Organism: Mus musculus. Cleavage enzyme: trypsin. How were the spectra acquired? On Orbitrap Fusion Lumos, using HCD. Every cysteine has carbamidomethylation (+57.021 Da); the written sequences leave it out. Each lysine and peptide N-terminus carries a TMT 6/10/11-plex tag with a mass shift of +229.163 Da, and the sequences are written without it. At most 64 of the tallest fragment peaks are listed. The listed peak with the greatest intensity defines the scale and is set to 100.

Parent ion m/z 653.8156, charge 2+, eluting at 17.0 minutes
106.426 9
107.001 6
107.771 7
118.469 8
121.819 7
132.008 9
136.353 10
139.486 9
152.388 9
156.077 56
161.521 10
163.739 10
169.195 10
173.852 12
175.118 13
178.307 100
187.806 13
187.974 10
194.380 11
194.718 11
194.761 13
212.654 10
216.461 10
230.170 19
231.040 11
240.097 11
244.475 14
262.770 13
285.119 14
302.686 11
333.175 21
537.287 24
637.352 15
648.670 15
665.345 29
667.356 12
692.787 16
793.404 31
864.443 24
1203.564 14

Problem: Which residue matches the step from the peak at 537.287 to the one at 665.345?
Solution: Here the gap is 128.058, a match for glutamine (Q) with its residue mass of 128.059.

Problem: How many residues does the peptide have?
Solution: It has 10 residues.

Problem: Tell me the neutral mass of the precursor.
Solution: With 1.00728 as the proton mass, (m/z − 1.00728) × 2 = 1305.617 Da.

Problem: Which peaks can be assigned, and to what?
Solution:
- y1 +H, 156.077
- y2 +E, 285.119
- b3 +SGY, 537.287
- b4 +Q, 665.345
- b5 +Q, 793.404
- b6 +A, 864.443
- a4, 637.352
- tag ion, 230.170

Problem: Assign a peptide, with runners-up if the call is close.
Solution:
1. SGYQQAASEH (near certain, 99%)

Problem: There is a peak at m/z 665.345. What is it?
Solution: m/z 665.345 is identified as b4, representing the first 4 residues (SGYQ), charge 1+.

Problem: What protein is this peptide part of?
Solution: S-formylglutathione hydrolase (Esd, Q9R0P3), residues 65 to 74.